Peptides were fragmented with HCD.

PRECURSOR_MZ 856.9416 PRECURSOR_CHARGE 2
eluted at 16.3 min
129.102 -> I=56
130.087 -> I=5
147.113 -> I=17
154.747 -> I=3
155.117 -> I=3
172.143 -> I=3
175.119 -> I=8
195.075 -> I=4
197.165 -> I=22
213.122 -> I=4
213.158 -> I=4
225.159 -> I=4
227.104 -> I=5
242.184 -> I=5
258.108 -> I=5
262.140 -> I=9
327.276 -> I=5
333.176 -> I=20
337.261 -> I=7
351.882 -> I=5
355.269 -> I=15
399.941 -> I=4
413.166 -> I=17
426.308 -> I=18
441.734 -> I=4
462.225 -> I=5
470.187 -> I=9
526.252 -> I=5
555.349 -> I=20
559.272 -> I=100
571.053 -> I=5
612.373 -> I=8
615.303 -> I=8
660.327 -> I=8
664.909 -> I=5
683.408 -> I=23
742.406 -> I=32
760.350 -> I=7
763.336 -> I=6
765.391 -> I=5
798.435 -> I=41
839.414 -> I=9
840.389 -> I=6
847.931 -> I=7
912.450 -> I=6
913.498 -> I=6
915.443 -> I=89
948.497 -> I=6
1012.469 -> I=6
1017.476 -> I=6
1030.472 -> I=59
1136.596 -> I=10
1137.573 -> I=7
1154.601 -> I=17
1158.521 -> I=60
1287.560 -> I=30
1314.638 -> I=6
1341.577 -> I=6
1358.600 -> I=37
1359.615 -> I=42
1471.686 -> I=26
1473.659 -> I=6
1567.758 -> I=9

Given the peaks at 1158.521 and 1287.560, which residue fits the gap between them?
Measured gap 129.039 versus residue mass 129.043: a match to glutamate (E).

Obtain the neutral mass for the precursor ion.
Multiplying (m/z − 1.00728) by 2 gives a neutral mass of 1711.869 Da.

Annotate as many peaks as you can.
- y1, 147.113
- y2, 262.140
- y3, 333.176
- y4, 462.225
- y5, 559.272
- y6, 660.327
- y9, 915.443
- y10, 1030.472
- y12, 1158.521
- y13, 1287.560
- y14, 1358.600
- y15, 1471.686
- b2, 242.184
- b3, 355.269
- b4, 426.308
- b5, 555.349
- b6, 612.373
- b7, 683.408
- b8, 798.435
- b12, 1154.601
- y1-H2O, 129.102
- y1-NH3, 130.087
- y10-H2O, 1012.469
- y14-NH3, 1341.577
- y16-NH3, 1567.758
- b2-NH3, 225.159
- b3-H2O, 337.261
- b12-H2O, 1136.596
- b12-NH3, 1137.573
- a3, 327.276
- precursor-H2O 2+, 847.931
- internal PE, 227.104
- internal AEG, 258.108
- internal PEAD, 413.166
- internal PTTPE, 526.252
- y14 isotope, 1359.615

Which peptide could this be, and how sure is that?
{"KIIAEGAN(deam)GPTTPEADK": "confident, 99%"}